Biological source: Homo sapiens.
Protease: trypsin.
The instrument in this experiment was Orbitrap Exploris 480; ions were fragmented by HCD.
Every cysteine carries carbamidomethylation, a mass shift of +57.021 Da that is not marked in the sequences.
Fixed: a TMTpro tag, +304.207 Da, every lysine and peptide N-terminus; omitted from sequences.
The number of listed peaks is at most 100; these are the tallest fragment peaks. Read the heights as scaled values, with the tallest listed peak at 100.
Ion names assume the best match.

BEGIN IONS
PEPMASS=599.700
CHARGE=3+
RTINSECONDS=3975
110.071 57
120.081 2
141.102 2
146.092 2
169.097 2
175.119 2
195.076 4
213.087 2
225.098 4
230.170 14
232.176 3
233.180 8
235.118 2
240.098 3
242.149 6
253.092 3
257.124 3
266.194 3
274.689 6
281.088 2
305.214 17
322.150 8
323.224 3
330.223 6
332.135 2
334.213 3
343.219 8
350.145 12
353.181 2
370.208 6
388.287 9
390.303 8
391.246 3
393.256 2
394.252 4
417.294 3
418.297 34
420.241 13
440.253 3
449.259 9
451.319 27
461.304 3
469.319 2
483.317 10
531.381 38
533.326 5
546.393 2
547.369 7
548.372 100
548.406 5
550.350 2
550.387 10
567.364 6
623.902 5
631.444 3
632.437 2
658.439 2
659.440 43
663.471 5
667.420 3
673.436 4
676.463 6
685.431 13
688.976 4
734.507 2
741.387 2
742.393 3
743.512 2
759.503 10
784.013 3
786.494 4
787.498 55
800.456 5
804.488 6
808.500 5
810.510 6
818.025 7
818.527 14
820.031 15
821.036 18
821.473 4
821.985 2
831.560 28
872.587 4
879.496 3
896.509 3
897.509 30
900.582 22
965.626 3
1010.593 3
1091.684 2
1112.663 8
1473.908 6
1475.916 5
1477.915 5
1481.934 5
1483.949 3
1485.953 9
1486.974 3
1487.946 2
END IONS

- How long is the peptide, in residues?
  Residues: 10.

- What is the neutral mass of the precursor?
  Computed: 1796.078 Da. Method: (m/z − 1.00728) × 3.

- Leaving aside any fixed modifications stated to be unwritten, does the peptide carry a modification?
  No, nothing to report.

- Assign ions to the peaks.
  y1 +K 451.32; y2 +P 548.37; y2 2+ 274.69; y3 +H 685.43; y3 2+ 343.22; y4 +D 800.46; y5 +P 897.51; y5 2+ 449.26; y6 +I 1010.59; b1 +I 418.30; b2 +L 531.38; b3 +Q 659.44; b4 +Q 787.50; b5 +I 900.58; b7 +PD 1112.66; y3-H2O 667.42; y5-H2O 879.50; y5-H2O 2+ 440.25; a1 390.30; a3 631.44; a4 759.50; a5 872.59; int. PD 213.09; int. DH-CO 225.10; int. HP 235.12; int. LQ 242.15; int. DH 253.09; int. QQ 257.12; int. PDH 350.15; int. LQQ 370.21; imm. H 110.07; tag ion 305.21

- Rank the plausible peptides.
  * ILQQIPDHPK - high

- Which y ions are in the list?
  y1, y2, y3, y4, y5 and y6.